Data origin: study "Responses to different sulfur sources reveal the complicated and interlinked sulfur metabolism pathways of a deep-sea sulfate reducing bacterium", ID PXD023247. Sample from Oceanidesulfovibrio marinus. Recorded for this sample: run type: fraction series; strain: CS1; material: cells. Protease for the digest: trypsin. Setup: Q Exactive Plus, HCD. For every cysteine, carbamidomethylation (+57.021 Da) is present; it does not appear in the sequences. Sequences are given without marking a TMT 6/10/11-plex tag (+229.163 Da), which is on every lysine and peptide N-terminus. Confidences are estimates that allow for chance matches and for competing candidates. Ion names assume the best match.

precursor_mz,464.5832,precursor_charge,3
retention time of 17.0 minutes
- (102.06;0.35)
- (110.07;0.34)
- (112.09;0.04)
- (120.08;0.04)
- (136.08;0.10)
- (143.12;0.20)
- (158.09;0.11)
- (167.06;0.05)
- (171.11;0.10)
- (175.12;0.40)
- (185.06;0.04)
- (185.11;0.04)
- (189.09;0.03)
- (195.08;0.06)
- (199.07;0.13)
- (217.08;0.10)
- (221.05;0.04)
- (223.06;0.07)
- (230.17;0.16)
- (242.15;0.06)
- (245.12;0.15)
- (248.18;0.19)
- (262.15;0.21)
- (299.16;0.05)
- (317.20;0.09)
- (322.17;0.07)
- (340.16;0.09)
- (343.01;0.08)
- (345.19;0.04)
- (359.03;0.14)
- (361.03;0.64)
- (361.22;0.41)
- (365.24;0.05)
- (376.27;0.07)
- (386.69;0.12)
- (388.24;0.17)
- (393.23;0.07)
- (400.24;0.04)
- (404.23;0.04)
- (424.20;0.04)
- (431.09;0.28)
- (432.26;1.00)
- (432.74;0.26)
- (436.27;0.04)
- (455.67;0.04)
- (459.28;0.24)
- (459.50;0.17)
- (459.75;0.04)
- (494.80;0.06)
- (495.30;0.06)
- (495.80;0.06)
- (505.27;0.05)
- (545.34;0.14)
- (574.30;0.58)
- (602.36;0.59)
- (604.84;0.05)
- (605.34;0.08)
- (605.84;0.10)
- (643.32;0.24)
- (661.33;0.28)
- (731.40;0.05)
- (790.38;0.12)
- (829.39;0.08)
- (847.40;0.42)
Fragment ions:
ion	m/z
y1 +R	175.12
y2 +S	262.15
y3 +V	361.22
y4 +A	432.26
y5 +L	545.34
y6 +G	602.36
y7 +E	731.40
b1 +S	317.20
b2 +A	388.24
b3 +A	459.28
b4 +D	574.30
b5 +S	661.33
b6 +E	790.38
b7 +G	847.40
y1-NH3	158.09
y2-NH3	245.12
b5-H2O	643.32
b7-H2O	829.39
GL-CO internal	143.12
GL internal	171.11
SE-CO internal	189.09
SE-H2O internal	199.07
SE internal	217.08
GLA internal	242.15
imm(E)	102.06
imm(R-NH3)	112.09
tag ion	230.17
Top candidate: SAADSEGLAVSR (0.99)
Mods: only the fixed ones; Molecular formula: C54[13C]4H99N16[15N]O22; Bonds covered: 11 of 11; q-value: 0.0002; From protein: Methyltransferase (DQK91_09830, A0A6P1ZHY2); Residues: 211-222; Organism: Oceanidesulfovibrio marinus